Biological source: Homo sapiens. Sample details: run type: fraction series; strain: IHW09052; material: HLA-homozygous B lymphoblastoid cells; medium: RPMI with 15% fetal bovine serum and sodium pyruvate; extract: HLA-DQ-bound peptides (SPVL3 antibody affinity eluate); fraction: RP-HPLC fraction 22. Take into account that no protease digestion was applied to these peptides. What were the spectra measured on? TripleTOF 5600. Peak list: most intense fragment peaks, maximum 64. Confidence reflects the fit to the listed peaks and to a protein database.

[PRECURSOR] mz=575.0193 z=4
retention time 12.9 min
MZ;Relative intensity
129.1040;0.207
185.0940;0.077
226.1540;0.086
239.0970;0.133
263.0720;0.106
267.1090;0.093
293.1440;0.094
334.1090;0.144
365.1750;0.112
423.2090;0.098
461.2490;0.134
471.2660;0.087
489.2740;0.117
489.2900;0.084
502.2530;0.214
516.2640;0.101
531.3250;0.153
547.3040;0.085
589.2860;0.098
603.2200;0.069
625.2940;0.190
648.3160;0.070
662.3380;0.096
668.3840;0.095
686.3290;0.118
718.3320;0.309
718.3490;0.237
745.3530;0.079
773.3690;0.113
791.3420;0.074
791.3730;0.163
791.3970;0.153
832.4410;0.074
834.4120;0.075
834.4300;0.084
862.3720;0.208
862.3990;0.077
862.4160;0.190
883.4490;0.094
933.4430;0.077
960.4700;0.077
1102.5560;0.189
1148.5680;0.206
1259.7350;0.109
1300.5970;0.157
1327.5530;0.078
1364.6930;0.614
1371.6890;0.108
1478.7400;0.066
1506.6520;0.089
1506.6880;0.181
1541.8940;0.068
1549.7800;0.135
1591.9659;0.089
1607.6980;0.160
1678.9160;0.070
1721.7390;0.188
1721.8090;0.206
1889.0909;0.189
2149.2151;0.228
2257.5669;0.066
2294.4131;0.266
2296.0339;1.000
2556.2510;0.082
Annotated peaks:
  185.0940 y2-18
  423.2090 y8-17^2
  589.2860 y15^3
  625.2940 y11^2
  718.3320 b11^2
  773.3690 y7-18
  791.3970 y7
  834.4120 a7
  862.3990 b7
  862.4160 y8
  1506.6880 b12
  1721.8090 b14
Proposed sequence: KHYCSSRWQQMAKSPEFPS - 0.90
PTMs: none
Chemical formula: C101H149N29O29S2
Theoretical neutral mass: 2296.0517 Da
Precursor error: -1.6 ppm
Share of listed intensity explained: 19%
Cleavages seen: 6 of 18
Protein: Zinc finger protein ZFPM2 (ZFPM2, Q8WW38)
Location: 568-586
Organism: Homo sapiens
Precursor neutral mass: 2296.048 Da